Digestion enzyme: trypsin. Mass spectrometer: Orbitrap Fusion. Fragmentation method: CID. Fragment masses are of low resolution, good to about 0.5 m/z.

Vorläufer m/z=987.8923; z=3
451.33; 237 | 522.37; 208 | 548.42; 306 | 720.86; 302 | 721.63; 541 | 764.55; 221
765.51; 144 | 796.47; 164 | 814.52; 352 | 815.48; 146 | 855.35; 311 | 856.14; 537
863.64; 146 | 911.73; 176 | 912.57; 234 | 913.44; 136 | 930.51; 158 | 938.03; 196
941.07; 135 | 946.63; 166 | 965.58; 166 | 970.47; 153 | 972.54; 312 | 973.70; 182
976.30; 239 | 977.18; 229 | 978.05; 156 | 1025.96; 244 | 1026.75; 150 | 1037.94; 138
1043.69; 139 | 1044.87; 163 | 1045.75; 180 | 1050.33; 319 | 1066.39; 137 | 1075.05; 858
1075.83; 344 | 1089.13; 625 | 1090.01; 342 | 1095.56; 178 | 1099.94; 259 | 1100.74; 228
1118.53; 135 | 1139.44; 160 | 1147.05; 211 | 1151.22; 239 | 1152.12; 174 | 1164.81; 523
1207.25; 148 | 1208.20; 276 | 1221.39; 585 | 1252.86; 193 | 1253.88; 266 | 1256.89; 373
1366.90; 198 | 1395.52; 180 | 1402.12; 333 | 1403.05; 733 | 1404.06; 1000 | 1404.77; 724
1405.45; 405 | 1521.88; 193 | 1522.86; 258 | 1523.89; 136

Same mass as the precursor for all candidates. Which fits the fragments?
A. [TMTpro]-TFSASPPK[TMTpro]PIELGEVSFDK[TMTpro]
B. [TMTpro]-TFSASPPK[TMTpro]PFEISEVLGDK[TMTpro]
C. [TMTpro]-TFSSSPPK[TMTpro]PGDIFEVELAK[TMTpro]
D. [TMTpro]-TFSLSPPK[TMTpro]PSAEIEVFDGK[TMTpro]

Answer C: [TMTpro]-TFSSSPPK[TMTpro]PGDIFEVELAK[TMTpro]. Matched fragment ions of the b and y series: 3 for A, 4 for B, 17 for C and 1 for D.

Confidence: very strong
What each peak is:
- 451.33: y1
- 522.37: y2
- 764.55: y4
- 863.64: y5
- 1139.44: y7
- 1252.86: y8
- 1521.88: y11
- 1025.96: y13^2
- 1075.05: y14^2
- 1118.53: y15^2
- 814.52: b5
- 720.86: b8^2
- 855.35: b11^2
- 1050.33: b14^2
- 1099.94: b15^2
- 796.47: b5-H2O
- 815.48: b5+i